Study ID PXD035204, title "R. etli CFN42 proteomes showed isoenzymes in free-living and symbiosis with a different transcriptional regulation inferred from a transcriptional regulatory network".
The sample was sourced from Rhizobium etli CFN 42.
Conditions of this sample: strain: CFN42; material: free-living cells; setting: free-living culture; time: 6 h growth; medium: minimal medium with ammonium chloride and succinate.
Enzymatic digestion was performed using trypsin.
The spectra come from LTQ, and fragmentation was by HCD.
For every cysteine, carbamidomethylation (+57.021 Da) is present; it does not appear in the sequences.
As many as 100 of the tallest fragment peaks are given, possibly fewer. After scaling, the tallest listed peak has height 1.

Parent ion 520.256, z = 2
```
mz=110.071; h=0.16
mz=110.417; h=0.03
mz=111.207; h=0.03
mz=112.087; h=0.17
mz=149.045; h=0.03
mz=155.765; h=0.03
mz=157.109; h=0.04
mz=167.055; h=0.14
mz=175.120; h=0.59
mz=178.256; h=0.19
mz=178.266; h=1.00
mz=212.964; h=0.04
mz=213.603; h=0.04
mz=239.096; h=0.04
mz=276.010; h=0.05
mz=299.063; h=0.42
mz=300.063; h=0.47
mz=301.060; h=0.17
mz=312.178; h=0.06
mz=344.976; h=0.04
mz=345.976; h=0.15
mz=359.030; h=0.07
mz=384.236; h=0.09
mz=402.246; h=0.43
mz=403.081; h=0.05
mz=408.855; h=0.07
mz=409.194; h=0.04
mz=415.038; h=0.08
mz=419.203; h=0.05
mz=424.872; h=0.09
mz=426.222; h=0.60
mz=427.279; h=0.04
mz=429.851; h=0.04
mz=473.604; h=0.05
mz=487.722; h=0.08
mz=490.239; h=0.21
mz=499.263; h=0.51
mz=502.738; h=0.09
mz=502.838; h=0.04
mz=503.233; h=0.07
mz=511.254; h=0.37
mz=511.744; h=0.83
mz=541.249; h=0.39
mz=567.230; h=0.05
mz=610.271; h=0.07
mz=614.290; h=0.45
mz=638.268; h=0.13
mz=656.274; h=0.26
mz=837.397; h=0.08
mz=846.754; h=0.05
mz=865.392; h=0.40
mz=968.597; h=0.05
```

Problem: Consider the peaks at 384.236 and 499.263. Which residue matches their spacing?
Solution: A difference of 115.027 is observed; it matches asparagine (N) with deamidation, residue mass 115.027.

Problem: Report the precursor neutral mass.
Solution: 1038.497 Da, where the mass equals 2 times (m/z − 1.00728).

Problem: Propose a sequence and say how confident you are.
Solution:
* LGGRN[+0.9840]DNHR (secure)

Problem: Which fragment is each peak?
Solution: 110.071 [immonium H], 112.087 [immonium R-NH3], 157.109 [y1-H2O], 175.120 [y1], 312.178 [y2], 384.236 [b4], 409.194 [y3-NH3], 426.222 [y3], 499.263 [b5], 511.254 [parent-H2O^2], 511.744 [parent-NH3^2], 541.249 [y4], 614.290 [b6], 638.268 [y5-H2O], 656.274 [y5], 837.397 [a8], 865.392 [b8]

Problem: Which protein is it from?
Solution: ATP-dependent DNA helicase protein (mgpS, Q2K320), residues 911 to 919.

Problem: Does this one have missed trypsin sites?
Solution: Yes, 1; the enzyme did not cut after R4.